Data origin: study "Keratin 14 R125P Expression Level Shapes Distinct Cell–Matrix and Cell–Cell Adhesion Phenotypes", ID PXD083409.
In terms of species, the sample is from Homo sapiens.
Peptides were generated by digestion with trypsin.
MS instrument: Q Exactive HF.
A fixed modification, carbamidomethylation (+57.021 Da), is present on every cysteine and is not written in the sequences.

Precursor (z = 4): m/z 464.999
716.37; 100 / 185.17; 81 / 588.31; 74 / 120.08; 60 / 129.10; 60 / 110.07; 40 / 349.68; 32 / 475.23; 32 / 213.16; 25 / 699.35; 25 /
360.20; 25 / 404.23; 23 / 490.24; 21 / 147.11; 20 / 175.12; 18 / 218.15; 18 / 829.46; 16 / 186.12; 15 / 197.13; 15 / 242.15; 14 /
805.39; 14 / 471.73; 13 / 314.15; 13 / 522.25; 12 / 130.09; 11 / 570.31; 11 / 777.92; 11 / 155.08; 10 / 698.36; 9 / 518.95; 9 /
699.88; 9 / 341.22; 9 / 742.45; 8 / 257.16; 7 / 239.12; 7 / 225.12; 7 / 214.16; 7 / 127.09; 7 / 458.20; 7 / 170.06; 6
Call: AGKFPSLLTHNENMVAK
ID confidence: 99%
Modifications: none; Protein: Large ribosomal subunit protein uL1 (RPL10A, P62906); Protein positions: 131-147; Organism: Homo sapiens; Order not fixed by the main ion series: A1-K3, P5-S6, N11-V15
Peaks accounted for: 110.07 -> imm. H, 120.08 -> imm. F, 129.10 -> y1-H2O, 130.09 -> y1-NH3, 147.11 -> y1, 218.15 -> y2, 257.16 -> b3, 404.23 -> b4, 471.73 -> y8++, 522.25 -> y9++, 570.31 -> b6-H2O, 588.31 -> b6, 805.39 -> y7